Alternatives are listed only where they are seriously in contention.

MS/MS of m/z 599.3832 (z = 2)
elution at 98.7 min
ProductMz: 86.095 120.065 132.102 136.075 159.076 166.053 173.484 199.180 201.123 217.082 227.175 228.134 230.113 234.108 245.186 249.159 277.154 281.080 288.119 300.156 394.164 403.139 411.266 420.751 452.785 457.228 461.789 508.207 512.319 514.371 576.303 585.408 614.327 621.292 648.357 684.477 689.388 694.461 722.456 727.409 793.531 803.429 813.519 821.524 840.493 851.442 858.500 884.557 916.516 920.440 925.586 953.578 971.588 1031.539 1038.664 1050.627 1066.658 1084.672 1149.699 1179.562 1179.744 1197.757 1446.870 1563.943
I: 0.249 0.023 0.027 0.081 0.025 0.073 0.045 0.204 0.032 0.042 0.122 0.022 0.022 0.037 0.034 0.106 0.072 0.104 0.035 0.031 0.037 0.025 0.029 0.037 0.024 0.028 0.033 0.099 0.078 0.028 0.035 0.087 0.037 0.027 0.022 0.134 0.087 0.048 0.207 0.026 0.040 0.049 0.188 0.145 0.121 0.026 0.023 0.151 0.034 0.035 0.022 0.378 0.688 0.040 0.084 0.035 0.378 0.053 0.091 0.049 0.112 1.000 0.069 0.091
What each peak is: y1 132.10, y2 245.19, y4 514.37, y5 585.41, y6 684.48, y7 813.52, y8 884.56, y9 971.59, y10 1084.67, b2 227.18, b8 840.49, b8^2 420.75, b9 953.58, b10 1066.66, a2 199.18, a9 925.59, a10 1038.66, precursor 1197.76, internal-SA 159.08, internal-LS 201.12, internal-SAE 288.12, internal-AEV 300.16, L/I immonium 86.10
Possible sequences:
1) LLSAEVARLLL (confidence 0.99)
Molecular formula: C55H100N14O15
Mass error: +2.2 ppm
Bond coverage: 10 of 10

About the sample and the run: Origin (species): Homo sapiens. Which protease was used? None; the peptides were measured undigested. Instrument | Orbitrap Fusion.